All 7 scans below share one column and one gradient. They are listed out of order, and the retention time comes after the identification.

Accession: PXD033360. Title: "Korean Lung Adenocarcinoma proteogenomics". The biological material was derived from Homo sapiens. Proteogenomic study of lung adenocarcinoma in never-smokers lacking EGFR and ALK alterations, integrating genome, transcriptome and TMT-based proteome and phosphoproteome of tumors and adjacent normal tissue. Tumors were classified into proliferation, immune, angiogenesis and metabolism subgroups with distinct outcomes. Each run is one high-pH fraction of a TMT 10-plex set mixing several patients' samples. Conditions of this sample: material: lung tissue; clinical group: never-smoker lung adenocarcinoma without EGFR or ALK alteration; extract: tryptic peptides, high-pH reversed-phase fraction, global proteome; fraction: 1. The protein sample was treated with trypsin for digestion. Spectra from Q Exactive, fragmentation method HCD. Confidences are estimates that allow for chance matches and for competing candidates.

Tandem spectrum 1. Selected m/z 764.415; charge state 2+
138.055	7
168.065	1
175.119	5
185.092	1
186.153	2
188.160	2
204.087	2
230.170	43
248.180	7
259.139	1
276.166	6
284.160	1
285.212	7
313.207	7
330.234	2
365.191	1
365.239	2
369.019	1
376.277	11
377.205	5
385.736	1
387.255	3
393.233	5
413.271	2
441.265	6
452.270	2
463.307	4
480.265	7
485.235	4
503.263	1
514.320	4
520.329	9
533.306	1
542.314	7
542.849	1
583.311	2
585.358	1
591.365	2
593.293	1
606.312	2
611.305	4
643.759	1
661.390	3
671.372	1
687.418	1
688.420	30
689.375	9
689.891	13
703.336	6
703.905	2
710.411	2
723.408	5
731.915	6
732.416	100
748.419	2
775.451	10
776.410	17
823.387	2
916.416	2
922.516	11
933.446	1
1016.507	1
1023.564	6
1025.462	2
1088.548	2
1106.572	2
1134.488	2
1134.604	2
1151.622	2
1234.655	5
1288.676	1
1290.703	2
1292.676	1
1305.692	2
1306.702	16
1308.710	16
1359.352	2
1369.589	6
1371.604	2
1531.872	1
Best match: (tmt)-M(ox)QTFSPAGSK(tmt)
Confidence: 0.99
Other possibilities: -
Peak identities: 376.277 -> y_1, 463.307 -> y_2, 520.329 -> y_3, 591.365 -> y_4, 688.420 -> y_5, 775.451 -> y_6, 922.516 -> y_7, 1023.564 -> y_8, 1151.622 -> y_9, 377.205 -> b_1, 606.312 -> b_3, 1134.604 -> y_9-NH3, 441.265 -> b_2-CH4SO, 542.314 -> b_3-CH4SO, 776.410 -> b_5-CH4SO, 823.387 -> b_5-NH3, 732.416 -> precursor-CH4SO²⁺, 230.170 -> tag ion
tR = 104.4 min

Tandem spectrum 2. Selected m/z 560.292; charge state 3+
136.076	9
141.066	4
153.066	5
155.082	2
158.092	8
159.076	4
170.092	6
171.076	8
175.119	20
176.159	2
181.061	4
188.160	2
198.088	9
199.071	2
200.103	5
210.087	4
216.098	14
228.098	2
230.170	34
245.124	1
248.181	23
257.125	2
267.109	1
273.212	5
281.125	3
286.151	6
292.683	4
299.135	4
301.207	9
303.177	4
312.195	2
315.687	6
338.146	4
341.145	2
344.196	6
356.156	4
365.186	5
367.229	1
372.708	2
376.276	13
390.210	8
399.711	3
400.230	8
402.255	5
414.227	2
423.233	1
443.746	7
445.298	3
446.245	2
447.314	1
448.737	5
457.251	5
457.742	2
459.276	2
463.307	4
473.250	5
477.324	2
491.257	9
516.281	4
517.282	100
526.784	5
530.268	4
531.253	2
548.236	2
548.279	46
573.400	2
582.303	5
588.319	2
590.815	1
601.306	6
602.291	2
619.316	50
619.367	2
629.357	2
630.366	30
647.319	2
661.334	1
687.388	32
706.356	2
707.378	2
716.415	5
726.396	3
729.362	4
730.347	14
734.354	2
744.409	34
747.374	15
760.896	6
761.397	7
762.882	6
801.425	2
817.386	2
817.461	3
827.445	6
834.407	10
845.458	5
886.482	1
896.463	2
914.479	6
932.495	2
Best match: (tmt)-ATDLGGTSQAGTSQR
Confidence: 0.99
Other possibilities: -
Peak identities: 175.119 -> y_1, 303.177 -> y_2, 390.210 -> y_3, 491.257 -> y_4, 548.279 -> y_5, 619.316 -> y_6, 747.374 -> y_7, 834.407 -> y_8, 301.207 -> b_1, 402.255 -> b_2, 517.282 -> b_3, 630.366 -> b_4, 687.388 -> b_5, 744.409 -> b_6, 845.458 -> b_7, 932.495 -> b_8, 158.092 -> y_1-NH3, 286.151 -> y_2-NH3, 473.250 -> y_4-H2O, 530.268 -> y_5-H2O, 531.253 -> y_5-NH3, 601.306 -> y_6-H2O, 602.291 -> y_6-NH3, 729.362 -> y_7-H2O, 730.347 -> y_7-NH3, 365.186 -> y_7-H2O²⁺, 817.386 -> y_8-NH3, 726.396 -> b_6-H2O, 827.445 -> b_7-H2O, 914.479 -> b_8-H2O, 273.212 -> a_1, 716.415 -> a_6, 817.461 -> a_7, 141.066 -> int GT-H2O, 159.076 -> int GT, 198.088 -> int SQ-H2O, 200.103 -> int QA, 216.098 -> int SQ, 257.125 -> int QAG, 230.170 -> tag ion
tR = 88.0 min

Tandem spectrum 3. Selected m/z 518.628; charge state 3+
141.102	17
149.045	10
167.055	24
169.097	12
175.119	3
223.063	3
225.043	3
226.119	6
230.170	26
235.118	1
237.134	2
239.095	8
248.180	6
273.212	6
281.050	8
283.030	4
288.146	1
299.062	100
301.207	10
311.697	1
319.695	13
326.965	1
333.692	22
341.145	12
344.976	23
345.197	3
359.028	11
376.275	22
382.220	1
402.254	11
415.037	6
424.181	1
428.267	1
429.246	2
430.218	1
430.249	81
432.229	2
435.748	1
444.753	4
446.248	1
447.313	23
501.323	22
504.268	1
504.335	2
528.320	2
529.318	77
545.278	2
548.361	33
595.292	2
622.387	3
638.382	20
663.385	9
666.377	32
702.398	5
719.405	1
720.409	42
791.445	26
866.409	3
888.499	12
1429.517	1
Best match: (tmt)-AEVHPAGDTAK(tmt)
Confidence: 0.99
Other possibilities: -
Peak identities: 376.275 -> y_1, 447.313 -> y_2, 548.361 -> y_3, 663.385 -> y_4, 720.409 -> y_5, 791.445 -> y_6, 888.499 -> y_7, 444.753 -> y_7²⁺, 301.207 -> b_1, 430.249 -> b_2, 529.318 -> b_3, 666.377 -> b_4, 333.692 -> b_4²⁺, 382.220 -> b_5²⁺, 446.248 -> b_7²⁺, 702.398 -> y_5-H2O, 435.748 -> y_7-H2O²⁺, 545.278 -> b_9-H2O²⁺, 273.212 -> a_1, 402.254 -> a_2, 501.323 -> a_3, 638.382 -> a_4, 141.102 -> int PA-CO, 169.097 -> int PA, 226.119 -> int PAG, 235.118 -> int HP, 237.134 -> int VH, 341.145 -> int PAGD, 230.170 -> tag ion
tR = 81.3 min

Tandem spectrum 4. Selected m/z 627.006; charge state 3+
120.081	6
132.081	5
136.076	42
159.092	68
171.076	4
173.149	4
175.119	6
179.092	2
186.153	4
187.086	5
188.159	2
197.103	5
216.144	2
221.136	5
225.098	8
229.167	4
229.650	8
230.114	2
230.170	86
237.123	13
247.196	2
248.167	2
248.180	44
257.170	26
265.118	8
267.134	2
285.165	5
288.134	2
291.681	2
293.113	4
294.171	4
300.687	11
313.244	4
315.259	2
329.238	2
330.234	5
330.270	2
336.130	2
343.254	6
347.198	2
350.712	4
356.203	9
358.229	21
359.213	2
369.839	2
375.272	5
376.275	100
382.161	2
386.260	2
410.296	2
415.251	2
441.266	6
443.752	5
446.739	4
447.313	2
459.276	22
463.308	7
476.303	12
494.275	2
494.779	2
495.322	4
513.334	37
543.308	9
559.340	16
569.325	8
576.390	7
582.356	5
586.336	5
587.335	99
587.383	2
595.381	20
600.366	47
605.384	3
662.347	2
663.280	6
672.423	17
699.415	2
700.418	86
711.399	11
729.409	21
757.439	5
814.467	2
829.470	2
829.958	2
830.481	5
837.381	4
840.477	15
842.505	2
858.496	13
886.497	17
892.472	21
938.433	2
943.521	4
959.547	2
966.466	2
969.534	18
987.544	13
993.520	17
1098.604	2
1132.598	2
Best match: (tmt)-QTQLWTYESHK(tmt)
Confidence: 0.99
Other possibilities: -
Peak identities: 376.275 -> y_1, 513.334 -> y_2, 257.170 -> y_2²⁺, 600.366 -> y_3, 300.687 -> y_3²⁺, 729.409 -> y_4, 892.472 -> y_5, 446.739 -> y_5²⁺, 993.520 -> y_6, 358.229 -> b_1, 459.276 -> b_2, 587.335 -> b_3, 700.418 -> b_4, 886.497 -> b_5, 987.544 -> b_6, 495.322 -> y_2-H2O, 582.356 -> y_3-H2O, 291.681 -> y_3-H2O²⁺, 711.399 -> y_4-H2O, 356.203 -> y_4-H2O²⁺, 441.266 -> b_2-H2O, 569.325 -> b_3-H2O, 969.534 -> b_6-H2O, 1132.598 -> b_7-H2O, 330.234 -> a_1, 559.340 -> a_3, 672.423 -> a_4, 959.547 -> a_6, 197.103 -> int SH-CO, 225.098 -> int SH, 230.114 -> int TQ, 237.123 -> int TY-CO, 265.118 -> int TY, 288.134 -> int WT, 293.113 -> int YE, 136.076 -> imm(Y), 159.092 -> imm(W), 230.170 -> tag ion
tR = 121.6 min

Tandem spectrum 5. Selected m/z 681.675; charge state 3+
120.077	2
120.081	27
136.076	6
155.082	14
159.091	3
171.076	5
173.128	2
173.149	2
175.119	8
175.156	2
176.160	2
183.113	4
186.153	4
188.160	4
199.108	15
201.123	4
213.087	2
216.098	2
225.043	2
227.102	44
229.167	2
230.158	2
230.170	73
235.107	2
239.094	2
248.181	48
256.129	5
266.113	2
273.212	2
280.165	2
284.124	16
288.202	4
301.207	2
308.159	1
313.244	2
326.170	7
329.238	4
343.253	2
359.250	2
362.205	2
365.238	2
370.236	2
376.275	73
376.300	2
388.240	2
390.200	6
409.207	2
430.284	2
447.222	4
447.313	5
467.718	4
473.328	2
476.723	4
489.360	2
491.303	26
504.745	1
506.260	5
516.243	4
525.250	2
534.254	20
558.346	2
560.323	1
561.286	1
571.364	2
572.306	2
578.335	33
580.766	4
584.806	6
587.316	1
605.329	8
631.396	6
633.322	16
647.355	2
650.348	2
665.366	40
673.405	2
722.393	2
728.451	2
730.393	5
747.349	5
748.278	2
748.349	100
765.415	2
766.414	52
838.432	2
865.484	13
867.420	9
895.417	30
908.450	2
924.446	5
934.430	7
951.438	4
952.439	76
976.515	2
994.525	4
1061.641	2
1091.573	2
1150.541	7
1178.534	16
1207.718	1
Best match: (tmt)-C(cam)GSVDFGPEVTSSDK(tmt)
Confidence: 0.99
Other possibilities: -
Peak identities: 376.275 -> y_1, 491.303 -> y_2, 578.335 -> y_3, 665.366 -> y_4, 766.414 -> y_5, 865.484 -> y_6, 994.525 -> y_7, 1091.573 -> y_8, 390.200 -> b_1, 447.222 -> b_2, 534.254 -> b_3, 633.322 -> b_4, 748.349 -> b_5, 895.417 -> b_6, 952.439 -> b_7, 1178.534 -> b_9, 359.250 -> y_1-NH3, 560.323 -> y_3-H2O, 647.355 -> y_4-H2O, 976.515 -> y_7-H2O, 516.243 -> b_3-H2O, 934.430 -> b_7-H2O, 362.205 -> a_1, 506.260 -> a_3, 605.329 -> a_4, 867.420 -> a_6, 924.446 -> a_7, 1150.541 -> a_9, 155.082 -> int GP, 173.128 -> int VT-CO, 183.113 -> int VT-H2O, 199.108 -> int PE-CO, 201.123 -> int VT, 227.102 -> int PE, 266.113 -> int GPE-H2O, 284.124 -> int GPE, 308.159 -> int PEV-H2O, 326.170 -> int PEV, 120.081 -> imm(F), 230.170 -> tag ion
tR = 134.0 min

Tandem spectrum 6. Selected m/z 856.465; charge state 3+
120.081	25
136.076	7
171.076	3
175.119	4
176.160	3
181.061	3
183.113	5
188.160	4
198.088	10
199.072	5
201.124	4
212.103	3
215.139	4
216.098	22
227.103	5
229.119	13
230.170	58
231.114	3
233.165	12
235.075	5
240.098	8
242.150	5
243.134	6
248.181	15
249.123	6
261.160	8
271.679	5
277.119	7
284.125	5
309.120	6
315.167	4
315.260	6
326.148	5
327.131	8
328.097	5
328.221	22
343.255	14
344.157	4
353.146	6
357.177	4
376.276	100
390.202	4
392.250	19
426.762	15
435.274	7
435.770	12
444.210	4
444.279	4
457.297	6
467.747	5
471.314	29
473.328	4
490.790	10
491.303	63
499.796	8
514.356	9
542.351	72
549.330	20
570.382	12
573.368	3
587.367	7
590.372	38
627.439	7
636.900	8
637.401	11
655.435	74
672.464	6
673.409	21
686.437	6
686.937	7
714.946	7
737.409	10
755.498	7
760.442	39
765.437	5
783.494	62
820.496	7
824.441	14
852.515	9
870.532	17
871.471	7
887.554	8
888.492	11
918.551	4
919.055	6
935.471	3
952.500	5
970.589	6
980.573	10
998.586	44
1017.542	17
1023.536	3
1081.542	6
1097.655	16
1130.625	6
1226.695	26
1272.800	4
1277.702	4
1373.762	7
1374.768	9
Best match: (tmt)-LQALQSQVEFLEQSM(ox)VDK(tmt)
Confidence: 0.99
Other possibilities: -
Peak identities: 376.276 -> y_1, 491.303 -> y_2, 590.372 -> y_3, 737.409 -> y_4, 824.441 -> y_5, 952.500 -> y_6, 1081.542 -> y_7, 343.255 -> b_1, 471.314 -> b_2, 542.351 -> b_3, 655.435 -> b_4, 783.494 -> b_5, 870.532 -> b_6, 998.586 -> b_7, 1097.655 -> b_8, 1226.695 -> b_9, 1373.762 -> b_10, 673.409 -> y_4-CH4SO, 760.442 -> y_5-CH4SO, 935.471 -> y_6-NH3, 467.747 -> y_6-H2O²⁺, 1017.542 -> y_7-CH4SO, 1130.625 -> y_8-CH4SO, 1277.702 -> y_9-CH4SO, 852.515 -> b_6-H2O, 980.573 -> b_7-H2O, 315.260 -> a_1, 514.356 -> a_3, 627.439 -> a_4, 755.498 -> a_5, 970.589 -> a_7, 198.088 -> int QS-H2O, 201.124 -> int VE-CO, 215.139 -> int LE-CO, 216.098 -> int QS, 229.119 -> int VE, 233.165 -> int FL-CO, 235.075 -> int SM(ox), 242.150 -> int LQ, 243.134 -> int LE, 249.123 -> int EF-CO, 261.160 -> int FL, 277.119 -> int EF, 315.167 -> int SQV, 326.148 -> int QSQ-H2O, 344.157 -> int QSQ, 357.177 -> int QVE, 390.202 -> int EFL, 444.210 -> int SQVE, 120.081 -> imm(F), 230.170 -> tag ion, 1374.768 -> b_10 iso1
tR = 170.8 min

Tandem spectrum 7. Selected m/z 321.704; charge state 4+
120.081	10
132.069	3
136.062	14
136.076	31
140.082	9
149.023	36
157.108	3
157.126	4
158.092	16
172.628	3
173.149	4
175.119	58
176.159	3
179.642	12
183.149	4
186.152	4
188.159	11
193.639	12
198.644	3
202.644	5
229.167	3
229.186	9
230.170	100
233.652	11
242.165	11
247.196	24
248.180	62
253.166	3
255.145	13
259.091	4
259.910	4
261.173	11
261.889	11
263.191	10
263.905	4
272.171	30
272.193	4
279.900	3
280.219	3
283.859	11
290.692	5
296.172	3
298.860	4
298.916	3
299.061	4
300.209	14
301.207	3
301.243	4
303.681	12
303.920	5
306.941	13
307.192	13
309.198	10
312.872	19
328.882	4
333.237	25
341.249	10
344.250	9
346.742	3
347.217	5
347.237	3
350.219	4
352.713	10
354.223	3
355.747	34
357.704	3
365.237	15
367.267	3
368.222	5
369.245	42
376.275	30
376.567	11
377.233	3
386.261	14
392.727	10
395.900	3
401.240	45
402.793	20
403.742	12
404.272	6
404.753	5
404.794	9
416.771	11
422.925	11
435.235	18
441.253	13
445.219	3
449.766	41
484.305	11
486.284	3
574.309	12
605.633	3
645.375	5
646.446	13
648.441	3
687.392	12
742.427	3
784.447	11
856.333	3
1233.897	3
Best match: (tmt)-RPPLRYPR
Confidence: 0.99
Other possibilities: -
Peak identities: 175.119 -> y_1, 272.171 -> y_2, 435.235 -> y_3, 296.172 -> y_4²⁺, 352.713 -> y_5²⁺, 401.240 -> y_6²⁺, 449.766 -> y_7²⁺, 193.639 -> b_1²⁺, 242.165 -> b_2²⁺, 290.692 -> b_3²⁺, 347.237 -> b_4²⁺, 283.859 -> b_5³⁺, 157.108 -> y_1-H2O, 158.092 -> y_1-NH3, 255.145 -> y_2-NH3, 574.309 -> y_4-NH3, 687.392 -> y_5-NH3, 784.447 -> y_6-NH3, 392.727 -> y_6-NH3²⁺, 441.253 -> y_7-NH3²⁺, 233.652 -> b_2-NH3²⁺, 416.771 -> b_5-NH3²⁺, 136.076 -> imm(Y), 230.170 -> tag ion
tR = 79.7 min